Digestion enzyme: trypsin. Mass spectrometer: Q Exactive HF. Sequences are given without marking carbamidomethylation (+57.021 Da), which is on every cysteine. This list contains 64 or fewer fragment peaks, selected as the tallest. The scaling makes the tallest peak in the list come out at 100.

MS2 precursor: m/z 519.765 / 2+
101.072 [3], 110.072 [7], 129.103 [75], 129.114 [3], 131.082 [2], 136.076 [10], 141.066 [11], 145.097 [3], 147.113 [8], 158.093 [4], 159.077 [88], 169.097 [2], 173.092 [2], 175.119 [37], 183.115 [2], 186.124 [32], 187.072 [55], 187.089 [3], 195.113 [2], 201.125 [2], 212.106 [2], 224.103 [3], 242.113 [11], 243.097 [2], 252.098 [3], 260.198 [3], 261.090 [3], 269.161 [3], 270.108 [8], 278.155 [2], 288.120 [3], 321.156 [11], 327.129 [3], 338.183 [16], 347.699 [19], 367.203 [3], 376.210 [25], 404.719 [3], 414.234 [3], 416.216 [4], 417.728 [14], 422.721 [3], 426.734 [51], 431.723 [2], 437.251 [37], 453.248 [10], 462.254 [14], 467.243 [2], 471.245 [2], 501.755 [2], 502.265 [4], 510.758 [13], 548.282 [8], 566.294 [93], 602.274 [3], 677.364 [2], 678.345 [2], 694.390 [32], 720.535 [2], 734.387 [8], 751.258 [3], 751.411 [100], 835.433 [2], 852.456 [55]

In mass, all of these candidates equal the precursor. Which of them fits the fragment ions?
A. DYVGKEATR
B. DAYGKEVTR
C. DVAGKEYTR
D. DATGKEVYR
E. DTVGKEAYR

D fits best.

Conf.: 99%
Peak annotations: imm. R 129.114 | imm. Y 136.076 | int AT-CO 145.097 | y1-NH3 158.093 | a2 159.077 | int AT 173.092 | y1 175.119 | int GK 186.124 | b2 187.072 | b3-H2O 270.108 | b3 288.120 | y2-NH3 321.156 | b4-H2O 327.129 | y2 338.183 | y5^2+ 347.699 | y6-H2O^2+ 367.203 | y6^2+ 376.210 | int GKEV 414.234 | int TGKE 416.216 | y7-H2O^2+ 417.728 | y7^2+ 426.734 | y3 437.251 | y8-H2O^2+ 453.248 | y8^2+ 462.254 | precursor-H2O^2+ 510.758 | y4-H2O 548.282 | y4 566.294 | b6 602.274 | y5-NH3 677.364 | y5 694.390 | y6-NH3 734.387 | y6 751.411 | y7-NH3 835.433 | y7 852.456